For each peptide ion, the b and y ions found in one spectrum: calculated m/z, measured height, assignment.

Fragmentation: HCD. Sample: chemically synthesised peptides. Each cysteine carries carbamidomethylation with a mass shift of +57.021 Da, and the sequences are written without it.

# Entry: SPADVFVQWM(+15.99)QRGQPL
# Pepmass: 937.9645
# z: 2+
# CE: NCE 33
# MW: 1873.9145
peak_mz  int  assignment
185.092  290  b2
229.155  569  y2
256.129  180  b3
371.156  999  b4
470.225  430  b5
570.336  110  y5
617.293  300  b6
698.394  80  y6
845.430  120  y7
1031.509  200  y8
1159.568  280  y9
1258.636  250  y10
1405.704  100  y11
1646.774  80  b14

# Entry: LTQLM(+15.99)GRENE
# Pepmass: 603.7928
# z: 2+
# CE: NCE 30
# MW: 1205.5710
peak_mz  int  assignment
148.060  280  y1
215.139  210  b2
262.103  50  y2
343.198  230  b3
376.156  80  y6(2+)
456.282  90  b4
496.727  180  y8(2+)
530.266  120  b9(2+)
547.247  240  y4
603.317  999  b5
604.269  659  y5
751.304  529  y6
816.440  70  b7
864.388  619  y7
945.482  50  b8
992.447  390  y8
1059.525  50  b9
1093.494  130  y9

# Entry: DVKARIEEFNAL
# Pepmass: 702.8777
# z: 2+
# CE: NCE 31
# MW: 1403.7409
peak_mz  int  assignment
132.102  220  y1
203.139  360  y2
215.103  170  b2
317.182  120  y3
406.735  60  b7(2+)
414.235  70  b4
464.250  50  y4
471.256  210  b8(2+)
544.790  360  b9(2+)
570.336  120  b5
593.293  260  y5
595.830  150  y10(2+)
601.812  999  b10(2+)
637.330  659  b11(2+)
645.364  100  y11(2+)
683.420  70  b6
812.462  240  b7
941.505  340  b8
991.521  40  y8
1062.558  200  y9
1088.573  350  b9
1190.653  110  y10
1202.616  330  b10
1273.654  90  b11

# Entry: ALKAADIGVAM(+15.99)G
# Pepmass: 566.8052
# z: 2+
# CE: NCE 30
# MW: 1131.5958
peak_mz  int  assignment
185.128  80  b2
223.075  999  y2
294.112  739  y3
313.223  50  b3
370.719  70  b8(2+)
384.261  130  b4
393.180  60  y4
420.253  270  b9(2+)
450.202  140  y5
455.298  140  b5
455.771  140  b10(2+)
529.289  30  b11(2+)
563.286  70  y6
570.325  170  b6
678.313  30  y7
683.409  200  b7
740.430  420  b8
820.387  10  y9
839.499  460  b9
910.536  350  b10
948.482  70  y10

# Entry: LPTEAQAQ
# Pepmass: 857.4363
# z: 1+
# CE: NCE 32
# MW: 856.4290
peak_mz  int  assignment
147.076  266  y1
211.144  298  b2
218.114  404  y2
312.192  287  b3
346.172  159  y3
417.209  170  y4
441.234  701  b4
512.271  797  b5
546.252  53  y5
640.330  999  b6
647.299  64  y6
711.367  521  b7
744.352  383  y7

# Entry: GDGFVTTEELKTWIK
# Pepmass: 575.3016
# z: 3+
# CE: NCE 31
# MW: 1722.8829
peak_mz  int  assignment
147.113  250  y1
173.056  220  b2
230.077  150  b3
260.197  90  y2
377.146  70  b4
394.755  30  y6(2+)
446.276  50  y3
523.798  80  y8(2+)
547.324  150  y4
574.322  260  y9(2+)
624.845  999  y10(2+)
674.380  969  y11(2+)
747.914  80  y12(2+)
776.424  230  y13(2+)
788.503  90  y6
917.545  120  y7
1046.588  100  y8
1147.636  100  y9
1248.683  90  y10

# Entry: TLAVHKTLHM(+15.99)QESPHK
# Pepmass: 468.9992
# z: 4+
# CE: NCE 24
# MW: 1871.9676
peak_mz  int  assignment
147.113  30  y1
215.139  130  b2
286.176  10  b3
436.700  30  y7(2+)
451.231  10  y11(3+)
468.257  20  y4
469.247  689  b12(3+)
496.917  80  y12(3+)
501.298  20  b9(2+)
505.230  10  y8(2+)
529.940  50  y13(3+)
530.608  20  b14(3+)
553.619  999  y14(3+)
576.295  10  b15(3+)
591.314  200  y15(3+)
597.299  10  y5
612.296  30  y10(2+)
676.343  30  y11(2+)
744.872  20  y12(2+)

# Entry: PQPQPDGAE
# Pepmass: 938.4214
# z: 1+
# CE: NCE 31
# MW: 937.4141
peak_mz  int  assignment
226.119  589  b2
323.171  40  b3
451.230  240  b4
488.199  999  y5
616.257  50  y6
713.310  729  y7

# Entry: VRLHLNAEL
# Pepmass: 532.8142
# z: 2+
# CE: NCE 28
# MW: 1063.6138
peak_mz  int  assignment
132.102  170  y1
253.664  20  b4(2+)
256.177  40  b2
261.145  70  y2
310.206  60  b5(2+)
332.182  30  y3
367.227  609  b6(2+)
369.261  30  b3
402.746  749  b7(2+)
446.225  30  y4
467.267  999  b8(2+)
506.320  230  b4
559.309  30  y5
619.404  250  b5
696.367  20  y6
733.447  160  b6
809.452  30  y7
933.526  120  b8

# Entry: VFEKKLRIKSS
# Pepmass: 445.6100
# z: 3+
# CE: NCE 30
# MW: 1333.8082
peak_mz  int  assignment
106.050  50  y1
193.082  50  y2
247.144  100  b2
321.177  30  y3
416.274  60  y7(2+)
434.261  20  y4
480.322  300  y8(2+)
544.843  500  y9(2+)
571.874  70  b9(2+)
590.362  40  y5
615.390  30  b10(2+)
618.377  999  y10(2+)
703.446  100  y6
831.541  120  y7
959.636  30  y8

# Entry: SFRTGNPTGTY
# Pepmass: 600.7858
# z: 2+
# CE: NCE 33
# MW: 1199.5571
peak_mz  int  assignment
182.081  460  y1
235.108  20  b2
283.129  200  y2
332.164  30  b6(2+)
340.150  30  y3
380.690  70  b7(2+)
391.209  70  b3
431.214  50  b8(2+)
441.198  10  y4
459.725  50  b9(2+)
483.736  10  y9(2+)
492.257  30  b4
510.249  50  b10(2+)
538.251  140  y5
549.278  60  b5
663.321  999  b6
760.374  30  b7
861.421  290  b8
918.443  350  b9
966.464  50  y9
1019.490  100  b10

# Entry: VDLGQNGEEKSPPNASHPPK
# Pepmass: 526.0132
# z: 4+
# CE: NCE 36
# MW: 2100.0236
peak_mz  int  assignment
147.113  80  y1
171.113  70  y3(2+)
215.103  350  b2
239.642  10  y4(2+)
244.166  230  y2
328.187  10  b3
341.218  999  y3
385.208  10  b4
387.212  10  y11(3+)
424.225  70  y8(2+)
472.751  350  y9(2+)
478.277  40  y4
516.267  50  y10(2+)
565.309  60  y5
580.315  40  y11(2+)
636.346  110  y6
644.836  50  y12(2+)
709.357  20  y13(2+)
733.350  30  b14(2+)
737.868  110  y14(2+)
750.389  110  y7
794.889  170  y15(2+)
847.442  270  y8
858.919  10  y16(2+)
887.429  140  y17(2+)
944.495  410  y9
1031.527  160  y10
1159.622  20  y11
1288.664  10  y12

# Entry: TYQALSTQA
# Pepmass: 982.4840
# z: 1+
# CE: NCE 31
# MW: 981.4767
peak_mz  int  assignment
218.114  110  y2
265.118  210  b2
319.161  70  y3
393.177  649  b3
406.193  90  y4
464.214  999  b4
577.298  210  b5
664.330  70  b6